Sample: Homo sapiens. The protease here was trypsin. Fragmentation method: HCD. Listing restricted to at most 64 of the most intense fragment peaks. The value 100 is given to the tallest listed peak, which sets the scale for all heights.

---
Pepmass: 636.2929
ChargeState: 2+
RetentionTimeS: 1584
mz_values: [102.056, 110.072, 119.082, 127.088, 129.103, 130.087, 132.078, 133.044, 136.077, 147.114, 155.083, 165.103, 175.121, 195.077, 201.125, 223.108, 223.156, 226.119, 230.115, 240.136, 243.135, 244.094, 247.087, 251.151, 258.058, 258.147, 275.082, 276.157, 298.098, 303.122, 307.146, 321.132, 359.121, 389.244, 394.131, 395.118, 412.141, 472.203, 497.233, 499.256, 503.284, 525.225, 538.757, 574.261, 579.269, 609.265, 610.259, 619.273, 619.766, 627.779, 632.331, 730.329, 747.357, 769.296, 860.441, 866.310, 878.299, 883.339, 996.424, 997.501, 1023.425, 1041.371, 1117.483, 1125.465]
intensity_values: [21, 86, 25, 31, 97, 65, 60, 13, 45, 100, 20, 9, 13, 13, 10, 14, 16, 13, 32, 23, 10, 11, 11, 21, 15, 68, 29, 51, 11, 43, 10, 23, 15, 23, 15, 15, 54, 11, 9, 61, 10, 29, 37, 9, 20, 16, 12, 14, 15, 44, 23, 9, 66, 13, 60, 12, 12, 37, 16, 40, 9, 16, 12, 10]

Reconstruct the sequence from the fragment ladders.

Precursor neutral mass is 1270.571 Da (m/z 636.2929, charge state 2+).

y series read C-terminus first; origin at water plus a proton (19.018):
y1 147.114: +128.096 = K
y2 276.157: +129.043 = E
y3 389.244: +113.087 = L/I
y4 503.284: +114.040 = N
y5 632.331: +129.047 = E
y6 747.357: +115.026 = maybe D
y7 860.441: +113.084 = L/I
y8 997.501: +137.060 = H
What is left from the last y ion to MH+: 274.08 = perhaps C(+57.02) + N (order unknown)

b ions: N-terminus first, starting mass one proton (1.007):
b2 275.082: +274.075 = perhaps C(+57.02) + N (order unknown)
b3 412.141: +137.059 = H
b4 525.225: +113.084 = L/I
b6 769.296: +244.071 = perhaps D + E, or M(+15.99) + P (order unknown)
b7 883.339: +114.043 = N
b8 996.424: +113.085 = L/I
b9 1125.465: +129.041 = E
Mass difference, last b ion to MH+ minus H2O: 128.10 = K

Combined: [gap 274.075]HL[gap 115.026]ENLEK. These steps give only the mass of each gap. Each L may be isoleucine.

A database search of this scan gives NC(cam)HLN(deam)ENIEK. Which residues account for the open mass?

274.075 = NC(cam) (calculated 274.074)
115.026 = N(deam) (calculated 115.027)
Peptide mass: 1270.561 Da (calculated).

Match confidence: fairly confident
What each peak is:
- 102.056: immonium E
- 110.072: immonium H
- 129.103: y1-H2O
- 130.087: y1-NH3
- 133.044: immonium C(cam)
- 147.114: y1
- 223.156: int HL-CO
- 243.135: int IE
- 244.094: int EN
- 247.087: a2
- 251.151: int HL
- 258.058: b2-NH3
- 258.147: y2-H2O
- 275.082: b2
- 276.157: y2
- 298.098: int C(cam)H
- 359.121: int N(deam)EN
- 389.244: y3
- 394.131: b3-H2O
- 395.118: b3-NH3
- 412.141: b3
- 472.203: int LN(deam)EN
- 497.233: a4
- 499.256: y8^2+
- 503.284: y4
- 525.225: b4
- 579.269: y9^2+
- 627.779: parent-NH3^2+
- 632.331: y5
- 730.329: y6-NH3
- 747.357: y6
- 769.296: b6
- 860.441: y7
- 866.310: b7-NH3
- 883.339: b7
- 996.424: b8
- 997.501: y8
- 1125.465: b9